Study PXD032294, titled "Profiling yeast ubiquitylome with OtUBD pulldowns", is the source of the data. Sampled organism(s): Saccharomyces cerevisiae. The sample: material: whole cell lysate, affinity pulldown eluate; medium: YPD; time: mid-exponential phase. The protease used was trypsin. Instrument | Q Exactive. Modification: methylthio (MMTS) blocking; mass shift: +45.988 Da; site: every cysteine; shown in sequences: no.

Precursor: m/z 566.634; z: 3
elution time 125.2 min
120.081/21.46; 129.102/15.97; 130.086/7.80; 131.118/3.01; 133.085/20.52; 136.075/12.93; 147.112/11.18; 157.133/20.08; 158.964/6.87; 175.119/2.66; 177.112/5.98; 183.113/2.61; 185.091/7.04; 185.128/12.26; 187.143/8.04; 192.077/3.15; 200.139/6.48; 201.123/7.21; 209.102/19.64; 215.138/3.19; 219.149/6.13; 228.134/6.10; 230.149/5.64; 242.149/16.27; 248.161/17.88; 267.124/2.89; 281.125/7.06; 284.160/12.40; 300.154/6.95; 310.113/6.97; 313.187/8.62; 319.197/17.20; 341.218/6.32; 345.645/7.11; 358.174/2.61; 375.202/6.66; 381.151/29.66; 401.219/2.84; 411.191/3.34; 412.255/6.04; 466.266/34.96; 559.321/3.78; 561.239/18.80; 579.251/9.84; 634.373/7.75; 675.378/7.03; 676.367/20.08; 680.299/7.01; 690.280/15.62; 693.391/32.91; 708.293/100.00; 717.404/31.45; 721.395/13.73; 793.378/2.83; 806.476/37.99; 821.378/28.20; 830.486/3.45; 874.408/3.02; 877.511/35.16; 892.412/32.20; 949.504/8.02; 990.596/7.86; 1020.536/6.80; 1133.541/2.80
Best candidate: AHGDPTEIAIQVFATK (near certain, 99%)
Elemental formula: C76H120N20O24
Explained intensity: 77%
Bonds covered: 11 of 15
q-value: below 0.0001
Fragment ions:
mz,ion
147.11,y1
248.16,y2
319.20,y3
466.27,y4
693.39,y6
806.48,y7
877.51,y8
990.60,y9
209.10,b2
381.15,b4
579.25,b6
708.29,b7
821.38,b8
411.19,b8^2
892.41,b9
129.10,y1-H2O
130.09,y1-NH3
230.15,y2-H2O
675.38,y6-H2O
676.37,y6-NH3
561.24,b6-H2O
281.13,b6-H2O^2
690.28,b7-H2O
345.65,b7-H2O^2
874.41,b9-H2O
680.30,a7
793.38,a8
157.13,int IA-CO
185.13,int IA
200.14,int QV-CO
228.13,int QV
242.15,int IQ
310.11,int HGD
313.19,int AIQ
341.22,int IQV
375.20,int QVF
412.26,int AIQV
120.08,Imm-F